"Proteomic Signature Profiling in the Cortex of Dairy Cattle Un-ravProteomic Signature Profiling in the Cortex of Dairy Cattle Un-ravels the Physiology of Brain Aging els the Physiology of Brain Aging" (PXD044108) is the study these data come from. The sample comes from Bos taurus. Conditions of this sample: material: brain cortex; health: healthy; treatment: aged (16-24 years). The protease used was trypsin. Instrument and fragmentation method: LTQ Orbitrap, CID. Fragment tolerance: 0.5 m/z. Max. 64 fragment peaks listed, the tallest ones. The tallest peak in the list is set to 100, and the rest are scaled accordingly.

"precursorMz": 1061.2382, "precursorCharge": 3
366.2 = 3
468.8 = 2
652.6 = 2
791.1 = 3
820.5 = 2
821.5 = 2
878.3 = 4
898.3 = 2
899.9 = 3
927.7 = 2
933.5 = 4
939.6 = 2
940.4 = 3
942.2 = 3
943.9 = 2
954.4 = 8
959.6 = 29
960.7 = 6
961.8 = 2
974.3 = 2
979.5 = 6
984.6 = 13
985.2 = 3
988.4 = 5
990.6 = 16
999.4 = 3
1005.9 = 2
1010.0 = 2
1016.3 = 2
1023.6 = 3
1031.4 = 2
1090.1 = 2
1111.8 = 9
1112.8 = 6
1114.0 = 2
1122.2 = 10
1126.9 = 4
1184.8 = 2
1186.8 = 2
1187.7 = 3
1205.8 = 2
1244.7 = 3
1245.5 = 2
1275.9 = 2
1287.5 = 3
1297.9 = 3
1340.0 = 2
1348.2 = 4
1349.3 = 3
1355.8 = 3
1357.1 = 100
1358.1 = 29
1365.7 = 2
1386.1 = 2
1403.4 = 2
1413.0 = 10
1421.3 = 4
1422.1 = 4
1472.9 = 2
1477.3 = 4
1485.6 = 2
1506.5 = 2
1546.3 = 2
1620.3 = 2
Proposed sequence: LVQQPQNMSTFIN[+0.9840]RPALGILPPENFVEK - 75%
Peak identities: 954.4 is y(17)(2+), 959.6 is y(8), 960.7 is y(8)+i, 984.6 is y(26)-H2O(3+), 999.4 is b(18)(2+), 1111.8 is b(20)(2+), 1122.2 is y(20)(2+), 1187.7 is y(21)(2+), 1244.7 is y(22)(2+), 1348.2 is y(24)-H2O(2+), 1355.8 is y(12), 1357.1 is y(24)(2+), 1421.3 is y(25)(2+)